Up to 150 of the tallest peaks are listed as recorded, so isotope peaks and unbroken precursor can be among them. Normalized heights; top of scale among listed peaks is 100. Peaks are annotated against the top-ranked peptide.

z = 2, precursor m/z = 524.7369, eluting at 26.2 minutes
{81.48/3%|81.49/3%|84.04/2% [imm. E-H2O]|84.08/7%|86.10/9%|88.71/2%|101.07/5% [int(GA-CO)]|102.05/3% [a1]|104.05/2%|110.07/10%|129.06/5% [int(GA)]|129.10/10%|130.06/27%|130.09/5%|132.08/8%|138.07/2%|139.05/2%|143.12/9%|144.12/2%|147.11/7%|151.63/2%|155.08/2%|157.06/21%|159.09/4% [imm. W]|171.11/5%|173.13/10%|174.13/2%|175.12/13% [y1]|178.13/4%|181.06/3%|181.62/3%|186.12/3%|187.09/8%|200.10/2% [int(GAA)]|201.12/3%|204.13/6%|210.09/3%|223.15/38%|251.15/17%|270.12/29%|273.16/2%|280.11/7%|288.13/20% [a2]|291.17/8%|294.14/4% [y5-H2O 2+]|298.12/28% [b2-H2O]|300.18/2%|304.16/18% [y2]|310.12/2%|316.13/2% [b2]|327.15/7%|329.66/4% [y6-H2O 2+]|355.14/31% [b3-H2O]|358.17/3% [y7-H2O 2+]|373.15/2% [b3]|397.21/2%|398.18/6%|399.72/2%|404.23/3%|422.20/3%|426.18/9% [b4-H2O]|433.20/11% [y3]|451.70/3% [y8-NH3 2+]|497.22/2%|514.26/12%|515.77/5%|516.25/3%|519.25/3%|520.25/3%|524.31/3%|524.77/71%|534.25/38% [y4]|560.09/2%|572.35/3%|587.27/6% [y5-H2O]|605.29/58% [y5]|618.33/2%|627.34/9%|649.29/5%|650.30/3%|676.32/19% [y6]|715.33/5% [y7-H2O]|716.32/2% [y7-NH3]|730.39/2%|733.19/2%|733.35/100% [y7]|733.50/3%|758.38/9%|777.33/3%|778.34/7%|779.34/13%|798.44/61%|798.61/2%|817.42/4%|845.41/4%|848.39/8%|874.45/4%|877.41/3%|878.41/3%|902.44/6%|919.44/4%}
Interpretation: EWGAATEER (prob. 0.99)
Calculated mass: 1047.4621 Da
Error: -2.8 ppm
Matched intensity: 41%
Order not shown by the fragments: E1-W2
Likely also present: LREDIMSGK, charge 2, m/z 524.78; its peaks: y1 147.11, y2 204.13, y3 291.17, y4 422.20, b4 514.26, b5 627.34, b6 758.38, b7 845.41, b8 902.44

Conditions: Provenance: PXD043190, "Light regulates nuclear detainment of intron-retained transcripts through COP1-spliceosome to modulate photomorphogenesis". Sample origin: Arabidopsis thaliana. Enzymatic digestion was performed using trypsin. Data were collected with HCD fragmentation on Orbitrap Fusion.